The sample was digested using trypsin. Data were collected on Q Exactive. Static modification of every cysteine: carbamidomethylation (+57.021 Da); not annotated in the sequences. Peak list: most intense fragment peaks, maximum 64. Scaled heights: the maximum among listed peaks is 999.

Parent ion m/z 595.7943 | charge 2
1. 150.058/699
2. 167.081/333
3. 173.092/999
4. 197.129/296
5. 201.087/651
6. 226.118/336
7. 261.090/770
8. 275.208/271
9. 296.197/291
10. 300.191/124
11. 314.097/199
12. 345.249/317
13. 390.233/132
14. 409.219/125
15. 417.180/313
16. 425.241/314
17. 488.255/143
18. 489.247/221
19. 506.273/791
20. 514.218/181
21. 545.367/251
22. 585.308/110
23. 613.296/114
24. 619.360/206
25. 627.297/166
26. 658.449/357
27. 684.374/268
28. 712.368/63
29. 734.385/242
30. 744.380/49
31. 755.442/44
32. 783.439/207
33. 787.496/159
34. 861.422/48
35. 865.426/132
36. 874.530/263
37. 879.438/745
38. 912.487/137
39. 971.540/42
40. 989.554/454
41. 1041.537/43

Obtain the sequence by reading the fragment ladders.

In neutral form, the 2+ precursor at m/z 595.7943 has a mass of 1189.574 Da.

The b ions, taken from the N-terminus, build up from a proton (1.007):
b(n) 488.255: +487.248 = a stretch of undetermined residues
b(n) 585.308: +97.053 = P
b(n) 684.374: +99.066 = V
b(n) 783.439: +99.065 = V
b(n) 912.487: +129.048 = E
b(n) 1041.537: +129.050 = E
What remains between the final b ion and the whole peptide (MH+, less water)? 131.03 = M

Sequence with mass gaps: <gap 487.248>PVVEEM.

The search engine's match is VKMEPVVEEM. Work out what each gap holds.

VKME accounts for the 487.248 gap (calc. 487.246).
Its calculated mass is 1189.572 Da, and the precursor gives 1189.574.

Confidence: 0.99
Interpreted peaks: y1 (150.058) | b4 (488.255) | b5 (585.308) | b6 (684.374) | b7 (783.439) | b8 (912.487) | b9 (1041.537) | y2-H2O (261.090) | int. PVV (296.197) | int. EPVV (425.241)